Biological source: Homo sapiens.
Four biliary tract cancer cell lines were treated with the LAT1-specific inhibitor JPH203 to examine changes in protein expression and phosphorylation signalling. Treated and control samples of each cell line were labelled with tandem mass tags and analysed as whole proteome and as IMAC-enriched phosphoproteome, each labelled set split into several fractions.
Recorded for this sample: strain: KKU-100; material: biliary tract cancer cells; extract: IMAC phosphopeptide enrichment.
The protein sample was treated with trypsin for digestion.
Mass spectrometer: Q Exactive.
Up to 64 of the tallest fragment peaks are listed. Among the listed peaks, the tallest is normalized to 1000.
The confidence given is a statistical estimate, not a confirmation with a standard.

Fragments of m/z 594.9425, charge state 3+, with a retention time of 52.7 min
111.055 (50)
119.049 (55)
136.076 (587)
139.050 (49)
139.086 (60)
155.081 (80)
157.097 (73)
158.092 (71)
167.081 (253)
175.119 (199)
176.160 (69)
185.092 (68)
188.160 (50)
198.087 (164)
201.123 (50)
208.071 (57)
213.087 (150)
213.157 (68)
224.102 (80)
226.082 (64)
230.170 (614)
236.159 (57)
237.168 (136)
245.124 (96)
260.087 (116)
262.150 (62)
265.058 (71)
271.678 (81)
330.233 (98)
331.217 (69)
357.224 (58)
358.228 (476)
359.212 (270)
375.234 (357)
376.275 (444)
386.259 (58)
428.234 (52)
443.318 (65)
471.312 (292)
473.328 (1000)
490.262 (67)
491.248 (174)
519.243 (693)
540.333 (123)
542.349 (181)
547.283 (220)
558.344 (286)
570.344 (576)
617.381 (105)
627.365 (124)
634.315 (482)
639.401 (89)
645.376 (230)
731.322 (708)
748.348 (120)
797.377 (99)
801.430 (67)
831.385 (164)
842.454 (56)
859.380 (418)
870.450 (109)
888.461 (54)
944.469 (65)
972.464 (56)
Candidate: [TMT6plex]-QLSSS[Phospho]SSYSGDISR (prob. 45%); alternatively [TMT6plex]-QLSSSS[Phospho]SYSGDISR (prob. 30%); alternatively [TMT6plex]-QLSSSSS[Phospho]YSGDISR (prob. 20%)
The fragments leave the site open.
From protein: Multidrug resistance-associated protein 1 (ABCC1, P33527)
Labelled peaks, taking the likeliest candidate:
111.055 (50) (none)
119.049 (55) (none)
136.076 (587) (Y immonium)
139.050 (49) (none)
139.086 (60) (none)
155.081 (80) (none)
157.097 (73) (none)
158.092 (71) (y(1)-NH3)
167.081 (253) (none)
175.119 (199) (y(1))
176.160 (69) (none)
185.092 (68) (none)
188.160 (50) (none)
198.087 (164) (none)
201.123 (50) (none)
208.071 (57) (none)
213.087 (150) (none)
213.157 (68) (none)
224.102 (80) (none)
226.082 (64) (none)
230.170 (614) (cleaved tag)
236.159 (57) (none)
237.168 (136) (none)
245.124 (96) (y(2)-NH3)
260.087 (116) (internal SGD)
262.150 (62) (y(2))
265.058 (71) (none)
271.678 (81) (none)
330.233 (98) (a(1))
331.217 (69) (none)
357.224 (58) (y(3)-H2O)
358.228 (476) (b(1))
359.212 (270) (none)
375.234 (357) (y(3))
376.275 (444) (none)
386.259 (58) (none)
428.234 (52) (none)
443.318 (65) (a(2))
471.312 (292) (b(2))
473.328 (1000) (none)
490.262 (67) (y(4))
491.248 (174) (none)
519.243 (693) (none)
540.333 (123) (b(3)-H2O)
542.349 (181) (none)
547.283 (220) (y(5))
558.344 (286) (b(3))
570.344 (576) (none)
617.381 (105) (a(4))
627.365 (124) (b(4)-H2O)
634.315 (482) (y(6))
639.401 (89) (none)
645.376 (230) (b(4))
731.322 (708) (none)
748.348 (120) (none)
797.377 (99) (y(7))
801.430 (67) (b(6)-H3PO4)
831.385 (164) (none)
842.454 (56) (none)
859.380 (418) (none)
870.450 (109) (none)
888.461 (54) (b(7)-H3PO4)
944.469 (65) (none)
972.464 (56) (none)